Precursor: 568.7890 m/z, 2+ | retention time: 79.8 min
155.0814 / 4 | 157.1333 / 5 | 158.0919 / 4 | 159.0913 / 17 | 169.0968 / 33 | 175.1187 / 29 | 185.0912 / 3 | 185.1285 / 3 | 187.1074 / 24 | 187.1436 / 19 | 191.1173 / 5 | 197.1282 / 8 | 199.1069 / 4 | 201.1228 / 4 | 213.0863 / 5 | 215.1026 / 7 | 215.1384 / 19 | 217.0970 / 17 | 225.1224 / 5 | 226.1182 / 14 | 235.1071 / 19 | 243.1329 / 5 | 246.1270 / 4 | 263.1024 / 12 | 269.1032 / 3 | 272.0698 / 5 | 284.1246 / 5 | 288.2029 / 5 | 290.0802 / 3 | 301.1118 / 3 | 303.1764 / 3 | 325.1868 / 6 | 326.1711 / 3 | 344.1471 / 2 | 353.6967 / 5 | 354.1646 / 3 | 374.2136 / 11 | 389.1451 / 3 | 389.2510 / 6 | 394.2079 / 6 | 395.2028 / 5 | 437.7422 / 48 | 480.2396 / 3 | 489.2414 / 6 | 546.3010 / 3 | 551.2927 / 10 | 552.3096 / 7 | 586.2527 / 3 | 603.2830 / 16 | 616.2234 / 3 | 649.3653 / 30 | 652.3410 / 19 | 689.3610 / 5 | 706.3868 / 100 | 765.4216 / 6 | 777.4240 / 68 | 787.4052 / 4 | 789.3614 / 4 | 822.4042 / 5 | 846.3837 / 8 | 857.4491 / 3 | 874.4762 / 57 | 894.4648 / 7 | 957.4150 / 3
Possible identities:
1) FDPAGPYTIR	very strong
Mods: none
Molecular formula: C53H77N13O15
Precursor mass error: -2.4 ppm
Share of listed intensity explained: 67%
Bonds covered: 8 of 9
Protein match: Mandelate racemase/muconate lactonizing enzyme family protein (SPOA0428, Q5LKF3)
Labelled peaks: 175.1187 [y1+], 288.2029 [y2+], 389.2510 [y3+], 552.3096 [y4+], 649.3653 [y5+], 325.1868 [y5++], 706.3868 [y6+], 353.6967 [y6++], 777.4240 [y7+], 874.4762 [y8+], 437.7422 [y8++], 263.1024 [b2+], 158.0919 [y1-NH3+], 689.3610 [y6-NH3+], 857.4491 [y8-NH3+], 235.1071 [a2+], 155.0814 [int(GP)], 169.0968 [int(PA)], 185.0912 [int(DP-CO)], 187.1436 [int(TI-CO)], 197.1282 [int(TI-H2O)], 213.0863 [int(DP)], 215.1384 [int(TI)], 226.1182 [int(PAG)], 284.1246 [int(DPA)]
Probable co-eluting peptide: ELEITGVGYR, charge 2, m/z 568.80; its peaks: 243.1329 [b2+], 395.2028 [y3+], 551.2927 [y5+], 652.3410 [y6+], 765.4216 [y7+], 894.4648 [y8+]

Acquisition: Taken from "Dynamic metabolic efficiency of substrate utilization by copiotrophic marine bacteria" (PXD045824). Species in the dataset: Alteromonas macleodii and Ruegeria pomeroyi DSS-3. Conditions of this sample: strain: DSS-3; material: cells; medium: acetate. Proteolysis was carried out with trypsin. The measurements were made on Orbitrap Fusion.